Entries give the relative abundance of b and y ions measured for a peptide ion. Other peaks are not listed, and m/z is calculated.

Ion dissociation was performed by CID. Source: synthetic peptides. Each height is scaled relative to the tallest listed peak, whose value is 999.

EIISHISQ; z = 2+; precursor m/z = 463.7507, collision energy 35
  147.076 : 416 y1
  234.108 : 701 y2
  243.134 : 190 b2
  342.687 : 809 y6 2+
  347.193 : 107 y3
  356.218 : 48 b3
  390.716 : 36 b7 2+
  399.229 : 48 y7 2+
  443.250 : 274 b4
  484.251 : 178 y4
  571.283 : 999 y5
  580.309 : 83 b5
  684.367 : 595 y6
  693.393 : 143 b6
  780.425 : 214 b7
  797.452 : 24 y7

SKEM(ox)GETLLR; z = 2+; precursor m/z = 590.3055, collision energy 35
  175.119 : 106 y1
  216.134 : 340 b2
  288.203 : 191 y2
  345.177 : 276 b3
  401.287 : 106 y3
  418.221 : 21 y7 2+
  482.742 : 106 y8 2+
  492.212 : 85 b4
  502.335 : 361 y4
  503.250 : 85 b9 2+
  546.790 : 298 y9 2+
  549.234 : 191 b5
  631.377 : 64 y5
  678.276 : 106 b6
  688.399 : 638 y6
  779.324 : 21 b7
  835.434 : 553 y7
  892.408 : 85 b8
  964.477 : 999 y8
  1005.492 : 149 b9

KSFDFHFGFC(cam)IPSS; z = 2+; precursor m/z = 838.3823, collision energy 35
  290.135 : 280 y3
  403.219 : 30 y4
  478.230 : 120 b4
  563.249 : 20 y5
  625.298 : 70 b5
  637.277 : 80 b10 2+
  693.819 : 390 b11 2+
  742.345 : 150 b12 2+
  762.357 : 160 b6
  767.339 : 30 y7
  774.335 : 10 y13 2+
  785.861 : 140 b13 2+
  909.425 : 180 b7
  914.408 : 70 y8
  966.447 : 30 b8
  1051.467 : 70 y9
  1113.515 : 110 b9
  1198.535 : 170 y10
  1273.546 : 60 b10
  1313.562 : 20 y11
  1386.630 : 999 b11
  1460.630 : 10 y12
  1547.662 : 40 y13

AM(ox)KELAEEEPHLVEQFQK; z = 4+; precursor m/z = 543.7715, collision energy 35
  219.080 : 50 b2
  238.612 : 10 b4 2+
  275.171 : 30 y2
  295.154 : 60 b5 2+
  330.673 : 130 b6 2+
  340.174 : 20 y5 2+
  343.522 : 10 y8 3+
  347.175 : 20 b3
  389.708 : 10 y6 2+
  395.194 : 150 b7 2+
  418.887 : 70 y10 3+
  422.240 : 90 y3
  427.864 : 200 b11 3+
  446.250 : 80 y7 2+
  459.715 : 150 b8 2+
  465.559 : 170 b12 3+
  476.217 : 60 b4
  498.582 : 60 b13 3+
  504.916 : 40 y12 3+
  514.780 : 80 y8 2+
  524.237 : 410 b9 2+
  528.595 : 200 y13 3+
  550.298 : 60 y4
  563.306 : 879 y9 2+
  572.763 : 30 b10 2+
  584.282 : 30 b15 3+
  589.301 : 190 b5
  609.304 : 30 y15 3+
  627.828 : 170 y10 2+
  641.293 : 150 b11 2+
  652.002 : 739 y16 3+
  660.339 : 180 b6
  675.991 : 20 b17 3+
  679.341 : 180 y5
  692.349 : 779 y11 2+
  697.835 : 30 b12 2+
  701.014 : 370 y17 3+
  756.870 : 999 y12 2+
  778.409 : 210 y6
  789.381 : 70 b7
  792.389 : 370 y13 2+
  811.890 : 20 b14 2+
  848.931 : 30 y14 2+
  875.919 : 50 b15 2+
  891.493 : 120 y7
  913.452 : 30 y15 2+
  918.424 : 110 b8
  949.454 : 20 b16 2+
  1125.605 : 20 y9

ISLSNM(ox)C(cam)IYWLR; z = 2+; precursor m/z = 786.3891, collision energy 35
  288.203 : 140 y2
  401.239 : 20 b4
  474.282 : 659 y3
  515.282 : 20 b5
  529.252 : 30 y7 2+
  586.273 : 40 y8 2+
  629.789 : 150 y9 2+
  637.346 : 999 y4
  662.318 : 40 b6
  686.331 : 579 y10 2+
  729.847 : 180 y11 2+
  750.430 : 180 y5
  822.348 : 30 b7
  910.460 : 260 y6
  935.432 : 100 b8
  1057.496 : 150 y7
  1098.496 : 150 b9
  1171.539 : 180 y8
  1258.571 : 250 y9
  1284.575 : 80 b10
  1371.655 : 30 y10
  1397.659 : 100 b11
  1458.687 : 10 y11

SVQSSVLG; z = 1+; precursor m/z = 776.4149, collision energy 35
  315.166 : 27 b3
  462.256 : 27 y5
  489.230 : 53 b5
  588.299 : 706 b6
  590.314 : 93 y6
  701.383 : 999 b7

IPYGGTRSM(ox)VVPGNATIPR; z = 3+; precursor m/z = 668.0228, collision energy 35
  211.144 : 24 b2
  272.172 : 24 y2
  374.207 : 24 b3
  385.256 : 24 y3
  413.233 : 427 y8 2+
  462.767 : 37 y9 2+
  486.303 : 61 y4
  490.237 : 49 b9 2+
  539.771 : 207 b10 2+
  557.341 : 73 y5
  589.298 : 512 b6
  637.832 : 12 b12 2+
  723.364 : 12 b14 2+
  728.405 : 49 y7
  758.882 : 24 b15 2+
  786.420 : 49 y15 2+
  809.406 : 12 b16 2+
  814.930 : 195 y16 2+
  825.458 : 999 y8
  865.948 : 49 b17 2+
  896.462 : 829 y17 2+
  924.526 : 37 y9
  944.989 : 244 y18 2+
  1078.535 : 24 b10
  1177.603 : 134 b11

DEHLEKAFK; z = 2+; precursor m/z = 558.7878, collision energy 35
  294.181 : 76 y2
  365.218 : 114 y3
  382.136 : 240 b3
  412.201 : 25 b7 2+
  436.753 : 999 y7 2+
  485.735 : 63 b8 2+
  493.313 : 177 y4
  495.220 : 177 b4
  501.274 : 455 y8 2+
  622.356 : 228 y5
  624.262 : 177 b5
  735.440 : 367 y6
  752.357 : 76 b6
  823.394 : 101 b7
  872.499 : 76 y7
  970.463 : 291 b8

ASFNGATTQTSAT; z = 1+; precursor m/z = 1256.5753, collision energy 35
  477.209 : 42 b5
  507.241 : 83 y5
  548.246 : 21 b6
  608.289 : 62 y6
  649.294 : 104 b7
  709.336 : 187 y7
  750.342 : 104 b8
  780.373 : 62 y8
  837.395 : 187 y9
  878.400 : 520 b9
  951.438 : 270 y10
  979.448 : 500 b10
  1066.480 : 354 b11
  1098.506 : 333 y11
  1137.517 : 999 b12
  1185.538 : 42 y12

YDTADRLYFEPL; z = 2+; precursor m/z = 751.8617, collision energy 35
  229.155 : 240 y2
  358.197 : 50 y3
  505.266 : 40 y4
  526.774 : 20 y8 2+
  566.209 : 10 b5
  573.267 : 10 b9 2+
  612.817 : 20 y10 2+
  637.788 : 260 b10 2+
  668.329 : 60 y5
  670.330 : 20 y11 2+
  686.314 : 160 b11 2+
  722.310 : 30 b6
  781.413 : 10 y6
  835.394 : 110 b7
  937.514 : 20 y7
  998.458 : 280 b8
  1052.541 : 20 y8
  1123.578 : 10 y9
  1145.526 : 270 b9
  1224.626 : 20 y10
  1274.569 : 999 b10

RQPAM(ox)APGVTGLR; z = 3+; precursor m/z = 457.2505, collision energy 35
  223.640 : 20 y4 2+
  227.132 : 30 b4 2+
  273.174 : 10 y5 2+
  285.167 : 50 b2
  288.203 : 20 y2
  300.650 : 330 b5 2+
  336.168 : 759 b6 2+
  345.224 : 150 y3
  350.211 : 999 y7 2+
  384.695 : 150 b7 2+
  385.730 : 220 y8 2+
  413.205 : 100 b8 2+
  446.272 : 300 y4
  462.740 : 50 b9 2+
  513.263 : 250 b10 2+
  541.774 : 40 b11 2+
  543.292 : 60 y11 2+
  545.341 : 90 y5
  598.316 : 30 b12 2+
  600.292 : 160 b5
  602.362 : 150 y6
  671.329 : 559 b6
  699.415 : 579 y7
  770.452 : 80 y8
  825.404 : 20 b8